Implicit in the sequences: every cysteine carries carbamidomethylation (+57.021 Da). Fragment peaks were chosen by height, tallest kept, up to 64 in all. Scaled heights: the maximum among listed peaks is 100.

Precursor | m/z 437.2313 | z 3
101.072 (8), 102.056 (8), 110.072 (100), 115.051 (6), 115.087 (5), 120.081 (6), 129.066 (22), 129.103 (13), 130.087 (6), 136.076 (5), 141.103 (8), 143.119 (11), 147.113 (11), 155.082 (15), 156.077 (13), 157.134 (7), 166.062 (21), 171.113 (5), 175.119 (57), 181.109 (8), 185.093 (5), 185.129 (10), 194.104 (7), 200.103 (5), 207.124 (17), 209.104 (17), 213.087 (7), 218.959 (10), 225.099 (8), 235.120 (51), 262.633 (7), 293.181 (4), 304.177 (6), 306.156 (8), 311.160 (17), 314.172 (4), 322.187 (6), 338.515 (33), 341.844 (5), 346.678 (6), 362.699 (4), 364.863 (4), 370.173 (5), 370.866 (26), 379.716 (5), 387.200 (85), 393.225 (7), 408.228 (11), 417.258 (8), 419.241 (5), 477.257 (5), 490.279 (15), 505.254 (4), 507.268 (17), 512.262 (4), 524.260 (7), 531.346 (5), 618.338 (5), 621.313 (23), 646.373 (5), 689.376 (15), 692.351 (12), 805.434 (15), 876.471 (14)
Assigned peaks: 101.072 (a2), 110.072 (imm H), 129.066 (b2), 157.134 (AL-CO internal), 175.119 (y1), 181.109 (HA-CO internal), 185.093 (PD-CO internal), 185.129 (AL internal), 194.104 (y3++), 200.103 (b3), 207.124 (PH-CO internal), 209.104 (HA internal), 213.087 (PD internal), 235.120 (PH internal), 262.633 (y4++), 306.156 (APH internal), 311.160 (y5++), 322.187 (HAL internal), 346.678 (y6++), 370.173 (y3-NH3), 370.866 (y10+++), 387.200 (y3), 393.225 (HALA internal), 419.241 (PHAL internal), 477.257 (a6), 490.279 (PHALA internal), 505.254 (b6), 507.268 (y9++), 524.260 (y4), 618.338 (b7), 621.313 (y5), 689.376 (b8), 692.351 (y6), 805.434 (y7), 876.471 (y8)
Likeliest peptide: AGAPHALAPHPDR
Certainty: 0.99
Mods: none
Calculated mass: 1308.6687 Da
Precursor mass error: +2.6 ppm
Bonds covered: 10 of 12
Source protein: Ubiquitin carboxyl-terminal hydrolase 42 (USP42, Q9H9J4)
Protein positions: 1119-1131
Protein's organism: Homo sapiens
Order not fixed by the main ion series: A1-G2, P11-D12

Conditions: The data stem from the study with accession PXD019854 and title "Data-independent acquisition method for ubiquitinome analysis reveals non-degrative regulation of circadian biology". Source species: Homo sapiens. Sample conditions: strain: U2OS; material: cells; treatment: MG132 (proteasome inhibitor); dose: 10 µM; time: 4 h; medium: DMEM with 10% fetal bovine serum; extract: diGly (K-ε-GG) antibody enrichment; fraction: pool P2. The protein sample was treated with trypsin for digestion. Note that the data were acquired on Q Exactive with HCD fragmentation.